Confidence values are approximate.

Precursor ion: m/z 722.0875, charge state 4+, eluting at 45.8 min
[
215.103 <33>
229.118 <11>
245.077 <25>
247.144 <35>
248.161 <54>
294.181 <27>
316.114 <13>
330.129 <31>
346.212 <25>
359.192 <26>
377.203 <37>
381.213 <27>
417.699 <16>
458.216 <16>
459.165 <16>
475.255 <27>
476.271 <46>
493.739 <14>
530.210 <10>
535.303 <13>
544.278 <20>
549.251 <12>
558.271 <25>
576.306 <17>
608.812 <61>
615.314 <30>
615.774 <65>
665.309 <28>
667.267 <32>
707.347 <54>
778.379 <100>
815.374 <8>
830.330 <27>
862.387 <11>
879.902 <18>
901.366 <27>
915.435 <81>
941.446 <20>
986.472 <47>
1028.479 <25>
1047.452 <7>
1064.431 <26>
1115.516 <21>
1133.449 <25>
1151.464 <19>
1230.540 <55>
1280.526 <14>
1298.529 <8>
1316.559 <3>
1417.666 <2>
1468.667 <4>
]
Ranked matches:
1. AMRENPYANAGKNPDEVSYAGDNFVR: probable
Mass error: +0.4 ppm
Intensity explained: 20%
Cleavages seen: 9 of 25
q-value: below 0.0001
Stretches of unproven order: A1-Y7, A8-N13, P14-D15, G21-D22, N23-R26
Matched peaks: y4 = 535.303, y6 = 707.347, y7 = 778.379, y8 = 941.446, y9 = 1028.479, y13 = 1468.667, b7 = 862.387, b13 = 1417.666, b15++ = 815.374, b16++ = 879.902, b8-H2O++ = 458.216
Probable co-eluting peptide: DVDEAHYAYSFK [z=2] - b2 = 215.103, y2 = 294.181, b3 = 330.129, y3 = 381.213, b5 = 530.210, y4 = 544.278, y5 = 615.314, b6 = 667.267, b7 = 830.330, b8 = 901.366, y7 = 915.435, y8 = 986.472, b9 = 1064.431, y9 = 1115.516, b10 = 1151.464, y10 = 1230.540, b11 = 1298.529

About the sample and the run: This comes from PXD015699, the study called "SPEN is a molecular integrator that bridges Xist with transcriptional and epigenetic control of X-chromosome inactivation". This sample is of Mus musculus origin. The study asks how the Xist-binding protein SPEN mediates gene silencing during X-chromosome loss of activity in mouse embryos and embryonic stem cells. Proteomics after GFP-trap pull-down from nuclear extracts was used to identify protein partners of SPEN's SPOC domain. Proteins were cut into peptides with trypsin. Acquisition: HCD on Q Exactive HF-X.